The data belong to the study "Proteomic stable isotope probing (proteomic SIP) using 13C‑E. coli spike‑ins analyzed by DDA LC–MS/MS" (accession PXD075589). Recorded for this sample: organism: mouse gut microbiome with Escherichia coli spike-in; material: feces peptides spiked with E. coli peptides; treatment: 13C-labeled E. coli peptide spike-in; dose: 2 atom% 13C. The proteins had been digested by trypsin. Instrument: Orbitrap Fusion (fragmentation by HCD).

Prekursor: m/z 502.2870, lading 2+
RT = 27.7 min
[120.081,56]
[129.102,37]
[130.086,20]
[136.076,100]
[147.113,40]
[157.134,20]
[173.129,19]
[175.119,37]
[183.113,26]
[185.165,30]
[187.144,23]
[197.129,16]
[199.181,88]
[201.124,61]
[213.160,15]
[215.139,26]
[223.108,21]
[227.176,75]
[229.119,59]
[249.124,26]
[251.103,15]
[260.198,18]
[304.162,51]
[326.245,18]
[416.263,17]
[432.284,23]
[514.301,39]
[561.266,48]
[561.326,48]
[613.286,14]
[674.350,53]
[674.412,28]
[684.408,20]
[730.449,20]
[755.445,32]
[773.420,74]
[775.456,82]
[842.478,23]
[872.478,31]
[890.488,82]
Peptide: IDTIETAIK (confidence 99%)
Modifications: none
Matched intensity: 35%
Bonds covered: 7 of 8
Fragment annotation:
[120.081,56] "n/a"
[129.102,37] "y1-H2O"
[130.086,20] "y1-NH3"
[136.076,100] "n/a"
[147.113,40] "y1"
[157.134,20] "n/a"
[173.129,19] "n/a"
[175.119,37] "n/a"
[183.113,26] "n/a"
[185.165,30] "n/a"
[187.144,23] "n/a"
[197.129,16] "n/a"
[199.181,88] "n/a"
[201.124,61] "a2"
[213.160,15] "n/a"
[215.139,26] "n/a"
[223.108,21] "n/a"
[227.176,75] "n/a"
[229.119,59] "b2"
[249.124,26] "n/a"
[251.103,15] "n/a"
[260.198,18] "y2"
[304.162,51] "n/a"
[326.245,18] "n/a"
[416.263,17] "n/a"
[432.284,23] "y4"
[514.301,39] "n/a"
[561.266,48] "n/a"
[561.326,48] "y5"
[613.286,14] "n/a"
[674.350,53] "n/a"
[674.412,28] "y6"
[684.408,20] "n/a"
[730.449,20] "n/a"
[755.445,32] "n/a"
[773.420,74] "n/a"
[775.456,82] "y7"
[842.478,23] "n/a"
[872.478,31] "y8-H2O"
[890.488,82] "y8"